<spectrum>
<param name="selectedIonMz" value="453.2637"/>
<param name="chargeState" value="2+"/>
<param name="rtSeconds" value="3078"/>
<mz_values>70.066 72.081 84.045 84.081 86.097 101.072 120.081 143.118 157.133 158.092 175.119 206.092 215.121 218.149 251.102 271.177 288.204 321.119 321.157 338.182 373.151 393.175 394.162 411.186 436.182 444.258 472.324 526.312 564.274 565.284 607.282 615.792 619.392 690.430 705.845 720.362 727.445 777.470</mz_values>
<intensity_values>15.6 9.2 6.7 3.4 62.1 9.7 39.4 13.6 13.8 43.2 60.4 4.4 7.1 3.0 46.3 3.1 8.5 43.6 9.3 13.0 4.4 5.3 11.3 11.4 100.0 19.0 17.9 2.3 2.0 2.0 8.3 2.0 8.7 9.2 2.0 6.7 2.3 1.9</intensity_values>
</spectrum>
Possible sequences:
  QSAFAILR | very high
Elemental formula: C41H68N12O11 | Calculated mass: 904.5131 Da | Error: -0.2 ppm | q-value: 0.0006 | Protein match: Small subunit processome component 20 homolog (Utp20, Q5XG71) | Neutral mass: 904.513 Da | Order taken from the database: Q1-S2, A5-I6
Explained peaks: 86.097 (immonium L/I), 175.119 (y1), 158.092 (y1-17), 120.081 (immonium F), 444.258 (prec-18(2+)), 472.324 (y4), 101.072 (a1), 690.430 (y6), 619.392 (y5), 288.204 (y2), 84.045 (immonium Q-17), 271.177 (y2-17)

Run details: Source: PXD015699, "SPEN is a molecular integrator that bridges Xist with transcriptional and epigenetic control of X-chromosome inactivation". The sample was sourced from Mus musculus. Experimental condition: material: nuclear extract; extract: GFP-trap immunoprecipitate. Digestion enzyme: trypsin. Run on Q Exactive HF-X, fragmented with HCD.